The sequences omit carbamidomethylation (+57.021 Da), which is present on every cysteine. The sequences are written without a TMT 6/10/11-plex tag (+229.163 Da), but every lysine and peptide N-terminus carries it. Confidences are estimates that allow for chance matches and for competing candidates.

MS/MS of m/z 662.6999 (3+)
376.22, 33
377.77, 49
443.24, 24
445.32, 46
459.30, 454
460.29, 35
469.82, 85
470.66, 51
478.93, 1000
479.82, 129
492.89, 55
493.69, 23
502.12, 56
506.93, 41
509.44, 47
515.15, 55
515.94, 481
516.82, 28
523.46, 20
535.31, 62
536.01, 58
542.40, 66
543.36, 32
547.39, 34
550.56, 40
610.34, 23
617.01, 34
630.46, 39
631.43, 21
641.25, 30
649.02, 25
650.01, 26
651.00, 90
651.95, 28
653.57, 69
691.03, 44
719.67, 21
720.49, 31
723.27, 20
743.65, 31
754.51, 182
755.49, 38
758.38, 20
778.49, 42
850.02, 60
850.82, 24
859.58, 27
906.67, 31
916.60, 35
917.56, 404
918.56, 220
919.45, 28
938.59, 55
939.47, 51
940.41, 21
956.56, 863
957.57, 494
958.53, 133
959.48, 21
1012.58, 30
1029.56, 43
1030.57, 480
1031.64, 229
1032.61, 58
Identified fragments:
y5	630.46
y6 +Q	758.38
y7 +T	859.58
y8 +P	956.56
y8++	478.93
y9++ +I	535.31
y10++ +Y	617.01
b3 +IAQ	542.40
b5 +PN(deam)	754.51
b6 +Y	917.56
b6++	459.30
b7 +I	1030.57
b7++	515.94
y8-H2O++	469.82
b3 M+1	543.36
y5 M+1	631.43
b5 M+1	755.49
b6 M+1	918.56
y8 M+1	957.57
b7 M+1	1031.64
Best hit: IAQPN(deam)YIPTQQDVLR (good, 85%) or IAQ(deam)PNYIPTQQDVLR (speculative, 10%)
Too few site-determining ions to place the modification firmly.
Modifications: deamidation on N5
Formula: C86[13C]4H145N22[15N]O27
Explained intensity: 73%
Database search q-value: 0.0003
Protein's organism: Homo sapiens
Precursor neutral mass: 1985.078 Da
Residues whose order the peaks leave open: I1-Q3, P4-N5, Q11-R15

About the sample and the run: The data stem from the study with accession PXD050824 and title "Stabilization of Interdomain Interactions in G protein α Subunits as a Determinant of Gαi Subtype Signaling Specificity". Sampled organism(s): Homo sapiens. Digestion protease: trypsin. Spectra from Orbitrap Fusion, fragmentation method CID. Fragments were measured at unit resolution, so match them within 0.5 m/z.